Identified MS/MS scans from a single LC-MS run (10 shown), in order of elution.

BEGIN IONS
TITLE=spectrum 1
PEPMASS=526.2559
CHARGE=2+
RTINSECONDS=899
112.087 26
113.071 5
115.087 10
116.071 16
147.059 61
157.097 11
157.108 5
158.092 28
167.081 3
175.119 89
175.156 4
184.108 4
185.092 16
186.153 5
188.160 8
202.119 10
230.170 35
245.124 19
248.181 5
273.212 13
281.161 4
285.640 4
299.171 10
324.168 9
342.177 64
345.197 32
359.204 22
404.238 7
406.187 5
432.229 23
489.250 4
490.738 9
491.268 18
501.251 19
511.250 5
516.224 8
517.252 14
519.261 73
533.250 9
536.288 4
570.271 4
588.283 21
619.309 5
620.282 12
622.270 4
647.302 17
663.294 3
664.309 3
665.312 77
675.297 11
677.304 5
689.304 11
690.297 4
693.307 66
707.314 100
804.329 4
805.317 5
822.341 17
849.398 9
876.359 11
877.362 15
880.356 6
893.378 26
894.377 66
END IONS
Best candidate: [+229.1629]-DSSC[+71.0371]PSR
Match probability: 90%
From protein: Rho GTPase-activating protein 15 (ARHGAP15, Q53QZ3) | Location: 194-200
Explained peaks:
707.31	y6+
175.12	y1+
665.31	a4+
519.26	b3+
693.31	b4+
342.18	y3-NH3+
230.17	whole tag
345.20	b1+
158.09	y1-NH3+
112.09	Imm-R-NH3
432.23	b2+
359.20	y3+
245.12	y2-NH3+
501.25	b3-H2O+
491.27	a3+
185.09	internal-PS
517.25	parent-H2O++
620.28	y5+
157.10	internal-PS-CO
689.30	y6-H2O+
675.30	b4-H2O+
533.25	y4+
516.22	y4-NH3+
404.24	a2+
157.11	y1-H2O+
167.08	internal-PS-H2O

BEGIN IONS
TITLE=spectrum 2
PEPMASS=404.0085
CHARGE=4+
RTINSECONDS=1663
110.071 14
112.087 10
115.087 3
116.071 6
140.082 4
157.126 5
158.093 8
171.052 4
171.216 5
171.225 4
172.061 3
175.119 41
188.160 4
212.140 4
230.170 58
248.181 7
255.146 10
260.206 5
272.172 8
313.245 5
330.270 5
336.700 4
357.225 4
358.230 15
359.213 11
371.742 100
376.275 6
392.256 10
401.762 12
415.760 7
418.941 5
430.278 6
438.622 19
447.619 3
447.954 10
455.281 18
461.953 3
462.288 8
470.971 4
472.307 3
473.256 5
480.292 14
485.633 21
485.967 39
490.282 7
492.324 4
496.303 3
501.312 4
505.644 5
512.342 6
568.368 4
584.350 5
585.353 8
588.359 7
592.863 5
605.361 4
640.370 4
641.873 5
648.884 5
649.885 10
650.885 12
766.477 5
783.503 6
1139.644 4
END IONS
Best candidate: (tmt)-ENK(tmt)PGK(tmt)PR
Match probability: 98%
From protein: Chromodomain-helicase-DNA-binding protein 3 (CHD3, Q12873) | Location: 59-66
Explained peaks:
230.17	whole tag
175.12	y1+
455.28	b4-H2O++
359.21	b1+
112.09	Imm-R-NH3
255.15	y2-NH3+
392.26	y5++
447.95	b6+++
158.09	y1-NH3+
272.17	y2+
415.76	b3++
783.50	y5+
512.34	internal-K(tmt)PG
418.94	y7+++
766.48	y5-NH3+
473.26	b2+

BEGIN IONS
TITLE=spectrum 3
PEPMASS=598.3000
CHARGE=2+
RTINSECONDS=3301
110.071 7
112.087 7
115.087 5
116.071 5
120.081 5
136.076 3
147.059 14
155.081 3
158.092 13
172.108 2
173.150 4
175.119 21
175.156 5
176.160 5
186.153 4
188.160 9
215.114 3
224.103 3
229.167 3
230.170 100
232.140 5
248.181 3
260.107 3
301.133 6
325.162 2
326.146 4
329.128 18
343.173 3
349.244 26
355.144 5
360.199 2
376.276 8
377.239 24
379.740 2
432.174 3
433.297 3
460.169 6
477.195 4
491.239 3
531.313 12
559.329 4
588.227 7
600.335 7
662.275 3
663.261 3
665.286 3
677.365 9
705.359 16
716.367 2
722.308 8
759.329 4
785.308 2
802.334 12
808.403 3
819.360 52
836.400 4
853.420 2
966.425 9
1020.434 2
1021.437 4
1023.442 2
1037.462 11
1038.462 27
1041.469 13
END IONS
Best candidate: [+229.1629]-FPGC[+71.0371]MQGR
Match probability: 90%
From protein: Phosphoenolpyruvate carboxykinase [GTP], mitochondrial (PCK2, Q16822) | Location: 148-155
Explained peaks:
230.17	whole tag
819.36	y7+
349.24	a1+
377.24	b1+
175.12	y1+
329.13	internal-PGC[+71.0371]
705.36	b4+
158.09	y1-NH3+
531.31	b3+
802.33	y7-NH3+
677.37	a4+
722.31	y6+
112.09	Imm-R-NH3
588.23	internal-PGC[+71.0371]MQ
460.17	internal-PGC[+71.0371]M
232.14	y2+
120.08	Imm-F
836.40	b5+
491.24	y4+
215.11	y2-NH3+
808.40	a5+
665.29	y5+
343.17	y3-NH3+
360.20	y3+

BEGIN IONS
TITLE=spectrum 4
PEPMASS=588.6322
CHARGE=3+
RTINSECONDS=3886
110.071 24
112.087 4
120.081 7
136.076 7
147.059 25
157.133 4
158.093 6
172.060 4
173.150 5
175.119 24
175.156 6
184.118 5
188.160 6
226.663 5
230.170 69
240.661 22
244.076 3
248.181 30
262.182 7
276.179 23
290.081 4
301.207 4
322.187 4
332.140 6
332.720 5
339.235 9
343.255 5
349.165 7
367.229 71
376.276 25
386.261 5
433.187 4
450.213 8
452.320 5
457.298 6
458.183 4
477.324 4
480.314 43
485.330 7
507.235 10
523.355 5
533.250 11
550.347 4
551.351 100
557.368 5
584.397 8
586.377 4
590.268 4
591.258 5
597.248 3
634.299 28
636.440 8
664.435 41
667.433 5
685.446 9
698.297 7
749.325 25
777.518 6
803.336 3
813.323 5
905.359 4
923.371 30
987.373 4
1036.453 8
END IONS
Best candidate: [+229.1629]-HLALLC[+71.0371]DTM[+15.9949]TC[+71.0371]R
Match probability: 90%
From protein: DNA-directed RNA polymerase II subunit RPB1 (POLR2A, P24928) | Location: 1397-1408
Explained peaks:
551.35	b3+
367.23	b1+
230.17	whole tag
480.31	b2+
664.44	b4+
923.37	y7-CH4SO+
634.30	y5-CH4SO+
749.33	y6-CH4SO+
110.07	Imm-H
175.12	y1+
276.18	b3++
240.66	b2++
533.25	y4-CH4SO+
339.24	a1+
636.44	a4+
1036.45	y8-CH4SO+
450.21	y3+
698.30	y5+
349.17	y2+
332.14	y2-NH3+
777.52	b5+
158.09	y1-NH3+
332.72	b4++
813.32	y6+
452.32	a2+
184.12	b1++
523.36	a3+
987.37	y7+
112.09	Imm-R-NH3
290.08	internal-C[+71.0371]D
433.19	y3-NH3+
597.25	y4+

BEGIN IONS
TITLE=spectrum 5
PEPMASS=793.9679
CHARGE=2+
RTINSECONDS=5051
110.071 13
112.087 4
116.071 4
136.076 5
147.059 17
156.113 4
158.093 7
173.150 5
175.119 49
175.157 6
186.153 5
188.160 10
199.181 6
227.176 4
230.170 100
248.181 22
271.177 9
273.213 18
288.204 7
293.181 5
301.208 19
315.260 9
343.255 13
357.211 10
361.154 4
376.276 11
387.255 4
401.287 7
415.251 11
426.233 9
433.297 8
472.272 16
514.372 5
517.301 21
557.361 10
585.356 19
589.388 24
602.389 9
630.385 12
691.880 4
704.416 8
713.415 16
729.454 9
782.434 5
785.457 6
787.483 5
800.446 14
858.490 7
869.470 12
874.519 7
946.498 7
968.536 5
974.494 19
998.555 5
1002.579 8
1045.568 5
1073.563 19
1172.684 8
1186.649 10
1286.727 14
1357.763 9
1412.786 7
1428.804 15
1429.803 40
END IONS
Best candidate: [+229.1629]-ANGLQSC[+71.0371]VIIIR
Match probability: 90%
From protein: Zinc finger RNA-binding protein (ZFR, Q96KR1) | Location: 916-927
Explained peaks:
230.17	whole tag
175.12	y1+
585.36	b4+
301.21	b1+
1073.56	b8+
974.49	b7+
273.21	a1+
472.27	b3+
713.42	b5+
800.45	b6+
1286.73	y11+
415.25	b2+
1186.65	b9+
557.36	a4+
271.18	y2-NH3+
1002.58	y8+
1172.68	y10+
946.50	a7+
874.52	y7+
158.09	y1-NH3+
288.20	y2+
401.29	y3+
785.46	parent-NH3++
782.43	b6-H2O+
1045.57	a8+
787.48	y6+
514.37	y4+
387.26	a2+
361.15	internal-SC[+71.0371]V
112.09	Imm-R-NH3

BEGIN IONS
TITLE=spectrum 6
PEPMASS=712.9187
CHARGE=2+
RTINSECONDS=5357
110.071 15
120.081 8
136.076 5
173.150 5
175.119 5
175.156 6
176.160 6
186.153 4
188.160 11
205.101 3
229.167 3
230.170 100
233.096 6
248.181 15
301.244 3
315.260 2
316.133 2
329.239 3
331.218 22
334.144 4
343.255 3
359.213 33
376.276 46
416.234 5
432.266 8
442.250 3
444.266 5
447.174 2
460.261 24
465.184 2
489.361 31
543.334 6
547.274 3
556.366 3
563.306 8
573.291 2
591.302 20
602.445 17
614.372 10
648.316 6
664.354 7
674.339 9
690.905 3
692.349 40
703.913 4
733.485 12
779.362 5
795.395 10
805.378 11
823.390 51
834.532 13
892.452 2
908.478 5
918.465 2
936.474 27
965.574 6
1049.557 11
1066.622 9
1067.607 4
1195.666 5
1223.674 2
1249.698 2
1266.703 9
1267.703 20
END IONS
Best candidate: (tmt)-ETMTMILK(tmt)
Match probability: 99%
From protein: Ribosomal protein S6 kinase alpha-3 (RPS6KA3, P51812) | Location: 275-282
Explained peaks:
230.17	whole tag
823.39	b5+
376.28	y1+
692.35	b4+
359.21	b1+
489.36	y2+
936.47	b6+
460.26	b2+
331.22	a1+
591.30	b3+
602.45	y3+
834.53	y5+
733.49	y4+
805.38	b5-H2O+
1049.56	b7+
795.40	a5+
674.34	b4-H2O+
1066.62	y7+
432.27	a2+
563.31	a3+
664.35	a4+
965.57	y6+
233.10	internal-TM
908.48	a6+
334.14	internal-TMT
703.91	parent-H2O++
442.25	b2-H2O+
205.10	internal-TM-CO
465.18	internal-TMTM
316.13	internal-TMT-H2O
918.47	b6-H2O+
573.29	b3-H2O+

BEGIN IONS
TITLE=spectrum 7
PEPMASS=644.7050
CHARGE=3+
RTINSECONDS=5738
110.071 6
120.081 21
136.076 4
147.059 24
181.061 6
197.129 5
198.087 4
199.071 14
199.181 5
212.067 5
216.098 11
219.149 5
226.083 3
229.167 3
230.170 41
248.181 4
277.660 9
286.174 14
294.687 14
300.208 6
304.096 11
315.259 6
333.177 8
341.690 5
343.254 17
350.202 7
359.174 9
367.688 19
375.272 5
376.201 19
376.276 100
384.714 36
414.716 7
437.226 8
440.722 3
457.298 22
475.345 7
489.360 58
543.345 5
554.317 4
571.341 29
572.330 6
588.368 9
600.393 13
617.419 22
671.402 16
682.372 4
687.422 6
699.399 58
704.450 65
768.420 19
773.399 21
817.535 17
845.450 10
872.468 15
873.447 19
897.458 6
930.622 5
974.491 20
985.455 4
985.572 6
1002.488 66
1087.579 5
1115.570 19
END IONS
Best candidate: [+229.1629]-LNNQC[+71.0371]ELLSQLK[+229.1629]
Match probability: 90%
From protein: Girdin (CCDC88A, Q3V6T2) | Location: 1306-1317
Explained peaks:
376.28	y1+
1002.49	b6+
704.45	y4+
489.36	y2+
699.40	b4+
230.17	whole tag
571.34	b3+
617.42	y3+
457.30	b2+
974.49	a6+
1115.57	b7+
873.45	b5+
817.54	y5+
343.25	b1+
671.40	a4+
600.39	y3-NH3+
216.10	internal-SQ
304.10	internal-C[+71.0371]E
845.45	a5+
687.42	y4-NH3+
315.26	a1+
543.35	a3+
1087.58	a7+
930.62	y6+
682.37	b4-NH3+
198.09	internal-SQ-H2O
554.32	b3-NH3+
985.46	b6-NH3+

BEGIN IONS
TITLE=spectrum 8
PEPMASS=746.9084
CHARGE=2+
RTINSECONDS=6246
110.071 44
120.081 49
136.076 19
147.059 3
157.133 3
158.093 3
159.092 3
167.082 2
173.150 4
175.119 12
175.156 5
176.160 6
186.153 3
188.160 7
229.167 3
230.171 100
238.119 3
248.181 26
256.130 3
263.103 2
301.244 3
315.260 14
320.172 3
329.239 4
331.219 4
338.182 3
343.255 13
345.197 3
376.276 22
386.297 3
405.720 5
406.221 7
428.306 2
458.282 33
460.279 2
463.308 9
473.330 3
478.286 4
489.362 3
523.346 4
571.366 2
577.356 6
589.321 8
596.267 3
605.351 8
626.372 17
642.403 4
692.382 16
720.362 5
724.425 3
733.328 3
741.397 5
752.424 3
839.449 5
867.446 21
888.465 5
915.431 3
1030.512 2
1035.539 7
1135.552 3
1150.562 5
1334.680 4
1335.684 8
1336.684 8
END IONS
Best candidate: (tmt)-IDFFDYSK(tmt)
Match probability: 99%
From protein: E3 ubiquitin-protein ligase RNF216 (RNF216, Q9NWF9) | Location: 355-362
Explained peaks:
230.17	whole tag
120.08	Imm-F
458.28	b2+
376.28	y1+
867.45	b5+
136.08	Imm-Y
626.37	y3+
315.26	a1+
343.26	b1+
463.31	y2+
605.35	b3+
1035.54	y6+
577.36	a3+
741.40	y4+
1150.56	y7+
888.47	y5+
839.45	a5+
752.42	b4+
724.43	a4+
1030.51	b6+

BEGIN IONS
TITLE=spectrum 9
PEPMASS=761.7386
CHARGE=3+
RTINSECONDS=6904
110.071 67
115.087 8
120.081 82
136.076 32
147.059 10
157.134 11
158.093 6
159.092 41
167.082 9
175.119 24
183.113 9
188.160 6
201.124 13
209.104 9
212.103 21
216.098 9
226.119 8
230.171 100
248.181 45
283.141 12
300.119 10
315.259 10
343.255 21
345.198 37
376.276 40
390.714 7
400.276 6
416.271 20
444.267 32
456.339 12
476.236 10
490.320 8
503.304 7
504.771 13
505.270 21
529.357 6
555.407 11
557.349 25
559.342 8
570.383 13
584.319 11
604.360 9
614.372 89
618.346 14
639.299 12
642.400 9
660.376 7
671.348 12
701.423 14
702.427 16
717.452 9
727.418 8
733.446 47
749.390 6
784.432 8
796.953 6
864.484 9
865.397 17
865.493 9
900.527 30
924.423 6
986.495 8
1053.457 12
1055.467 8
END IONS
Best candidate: [+229.1629]-MDYPEMGLC[+71.0371]IIINNK[+229.1629]
Match probability: 90%
From protein: Caspase-3 (CASP3, P42574) | Location: 39-53
Explained peaks:
230.17	whole tag
376.28	y1+
136.08	Imm-Y
865.40	b5+
1053.46	b7+
639.30	b3+
476.24	b2+
717.45	y4+
604.36	y3+
490.32	y2+
559.34	y7++

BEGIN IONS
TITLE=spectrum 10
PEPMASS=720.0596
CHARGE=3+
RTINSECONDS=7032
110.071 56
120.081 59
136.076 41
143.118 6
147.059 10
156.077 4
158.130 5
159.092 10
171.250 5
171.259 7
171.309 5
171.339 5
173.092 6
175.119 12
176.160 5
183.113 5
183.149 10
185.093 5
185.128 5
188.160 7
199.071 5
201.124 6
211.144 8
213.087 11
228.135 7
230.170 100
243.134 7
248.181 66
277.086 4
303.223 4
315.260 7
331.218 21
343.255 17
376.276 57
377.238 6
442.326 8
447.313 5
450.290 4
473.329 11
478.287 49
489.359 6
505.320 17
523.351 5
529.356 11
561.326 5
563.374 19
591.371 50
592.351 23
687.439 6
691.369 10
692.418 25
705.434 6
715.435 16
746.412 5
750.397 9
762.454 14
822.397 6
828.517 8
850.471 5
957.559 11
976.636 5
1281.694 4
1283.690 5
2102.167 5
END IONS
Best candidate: (tmt)-IVSWLEM(ox)EYGLSEK(tmt)
Match probability: 99%
From protein: Peptidyl-prolyl cis-trans isomerase FKBP5 (FKBP5, Q13451) | Location: 294-307
Explained peaks:
230.17	whole tag
376.28	y1+
136.08	Imm-Y
592.35	y3+
343.26	b1+
505.32	y2+
715.44	b4+
762.45	y5+
957.56	b6+
529.36	b3+
159.09	Imm-W
828.52	b5+
442.33	b2+
315.26	a1+
705.43	y4+
687.44	a4+

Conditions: Material from Homo sapiens was analysed. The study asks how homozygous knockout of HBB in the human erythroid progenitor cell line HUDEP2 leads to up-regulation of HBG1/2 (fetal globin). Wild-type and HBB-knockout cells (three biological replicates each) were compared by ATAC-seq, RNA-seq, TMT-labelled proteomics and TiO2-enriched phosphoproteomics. The sample: strain: HUDEP2; material: cells; mixed conditions: wild type and HBB knockout. The peptides come from proteins digested with trypsin. Instrument: LTQ Orbitrap, HCD.